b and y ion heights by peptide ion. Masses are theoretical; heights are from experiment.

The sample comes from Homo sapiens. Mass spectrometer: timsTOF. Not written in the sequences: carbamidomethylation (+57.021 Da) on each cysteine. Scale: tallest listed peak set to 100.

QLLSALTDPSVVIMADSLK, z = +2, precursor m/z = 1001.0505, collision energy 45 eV
(242.1499, 54) [b2]
(260.1969, 36) [y2]
(347.2289, 26) [y3]
(355.2340, 30) [b3]
(442.2660, 49) [b4]
(462.2558, 43) [y4]
(513.3031, 94) [b5]
(533.2930, 29) [y5]
(626.3872, 43) [b6]
(664.3334, 100) [y6]
(727.4349, 69) [b7]
(777.4175, 19) [y7]
(842.4618, 25) [b8]
(876.4859, 22) [y8]
(939.5146, 16) [b9]
(975.5543, 35) [y9]
(1159.6392, 26) [y11]
(1224.6835, 13) [b12]
(1274.6660, 30) [y12]
(1337.7675, 19) [b13]
(1375.7137, 31) [y13]
(1488.7979, 55) [y14]
(1559.8350, 32) [y15]

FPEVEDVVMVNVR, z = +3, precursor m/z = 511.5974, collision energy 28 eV
(359.2074, 25) [y6 2+]
(374.1711, 25) [b3]
(388.2303, 33) [y3]
(473.2395, 24) [b4]
(487.2987, 57) [y4]
(602.2820, 17) [b5]
(618.3392, 100) [y5]
(717.3090, 29) [b6]
(717.4076, 17) [y6]
(816.3774, 46) [b7]
(816.4760, 19) [y7]
(915.4458, 10) [b8]
(931.5030, 22) [y8]

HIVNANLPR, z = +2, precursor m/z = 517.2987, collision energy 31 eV
(251.1503, 41) [b2]
(272.1717, 40) [y2]
(385.2558, 42) [y3]
(464.2616, 37) [b4]
(499.2987, 15) [y4]
(570.3358, 54) [y5]
(649.3416, 22) [b6]
(684.3787, 47) [y6]
(762.4257, 36) [b7]
(783.4471, 100) [y7]
(896.5312, 17) [y8]

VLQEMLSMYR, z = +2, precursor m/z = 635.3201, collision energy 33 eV
(338.1823, 16) [y2]
(341.2183, 22) [b3]
(469.2228, 23) [y3]
(470.2609, 15) [b4]
(556.2548, 100) [y4]
(601.3014, 12) [b5]
(669.3389, 30) [y5]
(800.3793, 30) [y6]
(801.4175, 24) [b7]
(929.4219, 54) [y7]
(1057.4805, 41) [y8]
(1170.5646, 10) [y9]

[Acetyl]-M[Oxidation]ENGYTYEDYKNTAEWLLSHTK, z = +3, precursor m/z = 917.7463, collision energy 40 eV
(319.0958, 35) [b2]
(385.2194, 53) [y3]
(433.1388, 34) [b3]
(472.2514, 90) [y4]
(490.1602, 62) [b4]
(507.2744, 79) [y8 2+]
(585.3355, 71) [y5]
(593.3168, 49) [y10 2+]
(650.3383, 94) [y11 2+]
(653.2236, 81) [b5]
(698.4196, 100) [y6]
(714.3857, 60) [y12 2+]
(754.2712, 33) [b6]
(783.8063, 59) [b12 2+]
(795.9174, 79) [y13 2+]
(834.3301, 44) [b13 2+]
(853.4308, 29) [y14 2+]
(884.4988, 19) [y7]
(917.9521, 54) [y15 2+]
(934.3700, 60) [b15 2+]
(999.4838, 38) [y16 2+]
(1013.5414, 27) [y8]
(1046.3772, 33) [b8]
(1050.0077, 69) [y17 2+]
(1084.5786, 27) [y9]
(1131.5393, 47) [y18 2+]
(1160.0500, 23) [y19 2+]
(1161.4041, 28) [b9]
(1217.0715, 47) [y20 2+]
(1281.5928, 94) [y21 2+]
(1299.6692, 31) [y11]
(1303.0630, 28) [b21 2+]